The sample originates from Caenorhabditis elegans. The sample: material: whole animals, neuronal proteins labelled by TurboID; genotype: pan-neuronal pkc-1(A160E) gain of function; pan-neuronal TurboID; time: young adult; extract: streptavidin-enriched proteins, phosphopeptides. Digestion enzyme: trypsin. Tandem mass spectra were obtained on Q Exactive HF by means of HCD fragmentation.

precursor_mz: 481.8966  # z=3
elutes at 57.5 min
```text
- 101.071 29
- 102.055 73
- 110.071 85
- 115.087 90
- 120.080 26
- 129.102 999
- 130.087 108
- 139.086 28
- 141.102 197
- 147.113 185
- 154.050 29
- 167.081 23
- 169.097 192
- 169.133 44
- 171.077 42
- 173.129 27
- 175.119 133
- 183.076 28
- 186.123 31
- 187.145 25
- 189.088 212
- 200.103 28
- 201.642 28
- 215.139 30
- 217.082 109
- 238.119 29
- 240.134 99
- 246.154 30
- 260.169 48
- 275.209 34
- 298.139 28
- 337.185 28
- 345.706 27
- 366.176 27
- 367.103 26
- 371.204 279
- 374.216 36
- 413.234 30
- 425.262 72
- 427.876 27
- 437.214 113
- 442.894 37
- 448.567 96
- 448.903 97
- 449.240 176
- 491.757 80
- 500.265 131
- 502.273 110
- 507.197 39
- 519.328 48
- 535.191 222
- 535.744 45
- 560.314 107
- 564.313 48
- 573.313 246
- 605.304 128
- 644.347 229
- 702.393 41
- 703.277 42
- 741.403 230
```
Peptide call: AQS(ph)PAPAPAAQQAR (confidence 99%)
Error: +0.8 ppm | Matched intensity: 39% | Backbone bonds with an ion: 10 of 13 | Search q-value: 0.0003 | Species: Caenorhabditis elegans
Peaks accounted for: y1+ 175.119, y2+ 246.154, y3+ 374.216, y4+ 502.273, y5+ 573.313, y6+ 644.347, y7+ 741.403, y7++ 371.204, b2+ 200.103, b3+ 367.103, b5+ 535.191, b7+ 703.277, b2-NH3+ 183.076, b4-H3PO4+ 366.176, b5-H3PO4+ 437.214, b7-H3PO4+ 605.304, a5+ 507.197, precursor-H3PO4+++ 449.240, internal APA 240.134, internal PAPA 337.185, immonium Q 101.071